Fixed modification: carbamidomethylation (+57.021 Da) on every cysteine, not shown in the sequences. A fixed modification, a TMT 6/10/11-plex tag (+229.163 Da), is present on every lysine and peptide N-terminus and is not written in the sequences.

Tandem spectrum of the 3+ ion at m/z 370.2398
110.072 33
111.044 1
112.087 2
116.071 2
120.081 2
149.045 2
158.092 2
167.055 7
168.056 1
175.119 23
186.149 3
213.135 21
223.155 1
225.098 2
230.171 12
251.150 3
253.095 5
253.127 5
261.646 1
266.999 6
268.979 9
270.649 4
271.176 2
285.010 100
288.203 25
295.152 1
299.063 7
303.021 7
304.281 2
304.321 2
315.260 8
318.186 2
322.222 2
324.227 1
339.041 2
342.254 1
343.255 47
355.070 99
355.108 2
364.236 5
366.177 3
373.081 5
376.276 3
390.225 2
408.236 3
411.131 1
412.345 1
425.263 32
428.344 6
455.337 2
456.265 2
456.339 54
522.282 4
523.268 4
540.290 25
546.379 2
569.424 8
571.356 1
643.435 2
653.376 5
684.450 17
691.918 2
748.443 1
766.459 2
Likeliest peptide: LLLDHLR
Certainty: very low
Lower-ranked matches: ILLDHIR - very low; LLLDHIR - very low
These differ only by I and L, which have the same mass.
Ion assignments (best match):
175.119: y1
288.203: y2
425.263: y3
213.135: y3^2
540.290: y4
270.649: y4^2
653.376: y5
766.459: y6
343.255: b1
456.339: b2
569.424: b3
684.450: b4
158.092: y1-NH3
271.176: y2-NH3
408.236: y3-NH3
522.282: y4-H2O
523.268: y4-NH3
261.646: y4-H2O^2
318.186: y5-H2O^2
748.443: y6-H2O
315.260: a1
428.344: a2
364.236: parent-H2O^3
223.155: internal HL-CO
225.098: internal DH-CO
251.150: internal HL
253.095: internal DH
366.177: internal LDH
110.072: Imm-H
112.087: Imm-R-NH3
230.171: tag ion

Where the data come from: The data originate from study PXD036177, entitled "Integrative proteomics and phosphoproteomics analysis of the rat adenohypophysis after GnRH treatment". The biological material was derived from Rattus norvegicus. Recorded for this sample: material: adenohypophysis; multiplexed conditions: negative control and GnRH (gonadorelin) treated. The protease used was trypsin. Measured on Q Exactive HF (HCD).